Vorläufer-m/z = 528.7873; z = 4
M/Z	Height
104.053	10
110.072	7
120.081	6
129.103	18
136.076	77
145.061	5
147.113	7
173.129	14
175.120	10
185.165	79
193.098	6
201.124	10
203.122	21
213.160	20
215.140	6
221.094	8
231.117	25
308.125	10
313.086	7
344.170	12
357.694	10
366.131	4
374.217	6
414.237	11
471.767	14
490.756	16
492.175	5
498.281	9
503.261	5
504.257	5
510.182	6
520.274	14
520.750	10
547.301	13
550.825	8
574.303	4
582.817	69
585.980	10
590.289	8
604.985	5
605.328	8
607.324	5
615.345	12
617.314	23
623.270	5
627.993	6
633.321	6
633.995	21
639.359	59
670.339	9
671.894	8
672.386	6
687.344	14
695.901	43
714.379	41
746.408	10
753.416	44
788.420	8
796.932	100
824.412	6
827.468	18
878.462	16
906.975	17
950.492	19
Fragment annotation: [(175.12, "y1"), (374.22, "y4"), (503.26, "y5"), (590.29, "y6"), (687.34, "y7"), (824.41, "y8"), (490.76, "y9++"), (547.30, "y10++"), (582.82, "y11++"), (639.36, "y12++"), (695.90, "y13++"), (753.42, "y14++"), (796.93, "y15++"), (878.46, "y16++"), (585.98, "y16+++"), (906.98, "y17++"), (604.99, "y17+++"), (950.49, "y18++"), (634.00, "y18+++"), (213.16, "b2"), (520.27, "b5"), (574.30, "y11-NH3++"), (788.42, "y15-NH3++"), (185.17, "a2"), (145.06, "internal SG"), (173.13, "internal IS-CO"), (193.10, "internal GY-CO"), (201.12, "internal IS"), (221.09, "internal GY"), (308.13, "internal SGY"), (366.13, "internal YSD"), (110.07, "H immonium"), (136.08, "Y immonium")]
First choice: VISGYSDLIAIRHPSEGAAR
Match confidence: firm
Alternatives: none found
Calculated monoisotopic mass: 2111.1124 Da
Matched intensity: 68%
Bond coverage: 16 of 19
Protein: Aspartate carbamoyltransferase catalytic subunit (pyrB, Q6LWQ0)
Species: Methanococcus maripaludis
Measured neutral mass: 2111.120 Da
Order taken from the database: V1-I2, G17-A19

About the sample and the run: The study covers Nitratidesulfovibrio vulgaris str. Hildenborough and Methanococcus maripaludis S2. Protease: trypsin. Instrument used: Orbitrap Exploris 480. Fragmentation used: HCD.